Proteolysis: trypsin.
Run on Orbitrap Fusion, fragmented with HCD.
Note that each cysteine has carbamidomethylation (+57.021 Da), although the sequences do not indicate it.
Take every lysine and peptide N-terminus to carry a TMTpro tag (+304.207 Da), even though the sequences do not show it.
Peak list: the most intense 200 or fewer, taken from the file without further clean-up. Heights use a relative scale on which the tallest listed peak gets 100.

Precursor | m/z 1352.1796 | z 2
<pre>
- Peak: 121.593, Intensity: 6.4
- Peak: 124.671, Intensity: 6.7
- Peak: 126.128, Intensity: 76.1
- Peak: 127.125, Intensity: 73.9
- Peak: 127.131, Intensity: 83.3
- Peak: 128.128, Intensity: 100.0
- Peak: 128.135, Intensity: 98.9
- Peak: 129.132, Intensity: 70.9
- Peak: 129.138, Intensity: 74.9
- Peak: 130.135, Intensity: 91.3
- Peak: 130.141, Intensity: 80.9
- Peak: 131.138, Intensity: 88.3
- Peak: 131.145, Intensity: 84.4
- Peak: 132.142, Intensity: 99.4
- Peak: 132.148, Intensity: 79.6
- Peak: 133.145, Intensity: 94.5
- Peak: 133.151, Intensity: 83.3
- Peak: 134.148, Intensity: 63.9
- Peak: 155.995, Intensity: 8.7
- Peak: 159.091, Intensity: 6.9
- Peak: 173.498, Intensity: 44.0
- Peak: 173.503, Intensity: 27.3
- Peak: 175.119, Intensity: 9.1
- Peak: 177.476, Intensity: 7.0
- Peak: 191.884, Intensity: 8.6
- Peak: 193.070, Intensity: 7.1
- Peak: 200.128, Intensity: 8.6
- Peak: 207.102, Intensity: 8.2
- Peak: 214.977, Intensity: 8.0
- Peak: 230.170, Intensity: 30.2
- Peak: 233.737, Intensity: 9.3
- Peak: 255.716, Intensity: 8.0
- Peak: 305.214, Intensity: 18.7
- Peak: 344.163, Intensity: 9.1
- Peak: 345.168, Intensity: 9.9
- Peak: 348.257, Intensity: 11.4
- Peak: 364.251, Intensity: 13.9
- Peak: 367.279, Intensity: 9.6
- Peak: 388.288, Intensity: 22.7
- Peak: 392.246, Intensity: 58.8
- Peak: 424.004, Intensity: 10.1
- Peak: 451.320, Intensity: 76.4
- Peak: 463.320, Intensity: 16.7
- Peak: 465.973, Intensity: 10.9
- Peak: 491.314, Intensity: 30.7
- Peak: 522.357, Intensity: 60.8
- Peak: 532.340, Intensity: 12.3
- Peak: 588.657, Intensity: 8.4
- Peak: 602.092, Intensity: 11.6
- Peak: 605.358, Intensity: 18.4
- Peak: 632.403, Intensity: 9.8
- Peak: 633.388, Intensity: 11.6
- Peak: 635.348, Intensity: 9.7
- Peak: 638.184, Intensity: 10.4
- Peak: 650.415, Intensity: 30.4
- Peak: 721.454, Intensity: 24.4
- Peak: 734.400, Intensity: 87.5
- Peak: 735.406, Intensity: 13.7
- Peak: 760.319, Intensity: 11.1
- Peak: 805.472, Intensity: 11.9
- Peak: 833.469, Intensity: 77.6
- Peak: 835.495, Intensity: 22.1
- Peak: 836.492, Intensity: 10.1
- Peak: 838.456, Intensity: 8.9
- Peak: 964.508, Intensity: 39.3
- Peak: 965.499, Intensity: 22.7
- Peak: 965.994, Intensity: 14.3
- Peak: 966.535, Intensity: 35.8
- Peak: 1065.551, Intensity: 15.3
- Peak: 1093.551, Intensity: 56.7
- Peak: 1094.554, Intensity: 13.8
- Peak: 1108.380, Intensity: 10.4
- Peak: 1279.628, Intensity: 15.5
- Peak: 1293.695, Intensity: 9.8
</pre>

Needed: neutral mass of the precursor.
(m/z − 1.00728) × 2 = 2702.345 Da.

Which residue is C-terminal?
Lysine, K.

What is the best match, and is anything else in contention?
1. SVNEVMEWMNNVMNAQAK (prob. 99%)

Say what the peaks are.
* 126.128 = reporter ion
* 127.125 = reporter ion
* 127.131 = reporter ion
* 128.128 = reporter ion
* 128.135 = reporter ion
* 129.132 = reporter ion
* 129.138 = reporter ion
* 130.135 = reporter ion
* 130.141 = reporter ion
* 131.138 = reporter ion
* 131.145 = reporter ion
* 132.142 = reporter ion
* 132.148 = reporter ion
* 133.145 = reporter ion
* 133.151 = reporter ion
* 134.148 = reporter ion
* 159.091 = imm W
* 305.214 = intact tag
* 364.251 = a1
* 392.246 = b1
* 451.320 = y1
* 463.320 = a2
* 491.314 = b2
* 522.357 = y2
* 605.358 = b3
* 632.403 = y3-H2O
* 633.388 = y3-NH3
* 650.415 = y3
* 721.454 = y4
* 734.400 = b4
* 735.406 = b4 13C
* 805.472 = a5
* 833.469 = b5
* 835.495 = y5
* 836.492 = y5 13C
* 964.508 = b6
* 966.535 = y6
* 1065.551 = a7
* 1093.551 = b7
* 1094.554 = b7 13C
* 1279.628 = b8
* 1293.695 = y9

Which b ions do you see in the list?
b1, b2, b3, b4, b5, b6, b7 and b8.